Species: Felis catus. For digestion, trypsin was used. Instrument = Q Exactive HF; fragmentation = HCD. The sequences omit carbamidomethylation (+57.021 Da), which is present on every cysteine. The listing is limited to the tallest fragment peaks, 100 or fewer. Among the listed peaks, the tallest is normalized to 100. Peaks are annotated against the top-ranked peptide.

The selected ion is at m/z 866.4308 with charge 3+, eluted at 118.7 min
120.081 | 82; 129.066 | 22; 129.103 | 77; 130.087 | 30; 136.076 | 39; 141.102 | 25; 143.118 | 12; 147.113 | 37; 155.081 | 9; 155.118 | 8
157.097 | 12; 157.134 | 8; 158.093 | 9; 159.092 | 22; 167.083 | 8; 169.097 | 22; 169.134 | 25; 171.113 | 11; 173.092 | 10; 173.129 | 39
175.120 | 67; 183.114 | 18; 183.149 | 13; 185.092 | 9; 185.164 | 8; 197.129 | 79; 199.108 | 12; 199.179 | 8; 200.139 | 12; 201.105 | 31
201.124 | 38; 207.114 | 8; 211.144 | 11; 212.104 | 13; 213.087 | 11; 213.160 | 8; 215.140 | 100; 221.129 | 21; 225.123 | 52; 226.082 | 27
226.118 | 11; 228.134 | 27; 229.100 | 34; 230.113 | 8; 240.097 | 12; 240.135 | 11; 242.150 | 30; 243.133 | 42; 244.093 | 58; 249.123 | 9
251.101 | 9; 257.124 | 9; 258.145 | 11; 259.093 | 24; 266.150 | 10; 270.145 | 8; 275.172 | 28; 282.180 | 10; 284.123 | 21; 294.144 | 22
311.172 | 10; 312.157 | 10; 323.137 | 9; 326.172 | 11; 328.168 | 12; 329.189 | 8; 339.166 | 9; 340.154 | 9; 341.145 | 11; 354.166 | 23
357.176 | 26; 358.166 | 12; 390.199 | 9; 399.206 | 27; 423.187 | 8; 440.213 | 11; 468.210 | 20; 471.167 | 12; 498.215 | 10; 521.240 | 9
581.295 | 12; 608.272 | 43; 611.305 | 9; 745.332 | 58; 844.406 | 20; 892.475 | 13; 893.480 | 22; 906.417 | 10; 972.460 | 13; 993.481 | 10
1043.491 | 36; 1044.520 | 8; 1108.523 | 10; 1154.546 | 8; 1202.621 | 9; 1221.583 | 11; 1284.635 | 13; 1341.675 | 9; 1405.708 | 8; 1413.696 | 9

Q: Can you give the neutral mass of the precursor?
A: 2596.271 Da, from (m/z − 1.00728) × 3.

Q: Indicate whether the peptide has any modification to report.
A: No, none.

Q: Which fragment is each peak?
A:
- 147.113: y1
- 275.172: y3
- 390.199: y4
- 521.240: y5
- 608.272: y6
- 745.332: y7
- 844.406: y8
- 972.460: y9
- 1043.491: y10
- 1284.635: y12
- 1413.696: y13
- 243.133: b2
- 129.103: y1-H2O
- 130.087: y1-NH3
- 200.139: y2-H2O
- 201.124: y2-NH3
- 258.145: y3-NH3
- 225.123: b2-H2O
- 354.166: b3-H2O
- 468.210: b4-H2O
- 581.295: b5-H2O
- 215.140: a2
- 244.093: DGA internal
- 339.166: LEN-H2O internal
- 357.176: LEN internal
- 471.167: HSMD internal

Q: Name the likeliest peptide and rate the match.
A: ELENLQQTVEELQAQVHSMDGAK [secure, 99%]

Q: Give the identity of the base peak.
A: At m/z 215.140: a2, corresponding to the first 2 residues (EL), charge 1+, minus CO.

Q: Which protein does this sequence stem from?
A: GRIP1 associated protein 1 (GRIPAP1, A0ABI7W379), residues 500 to 522.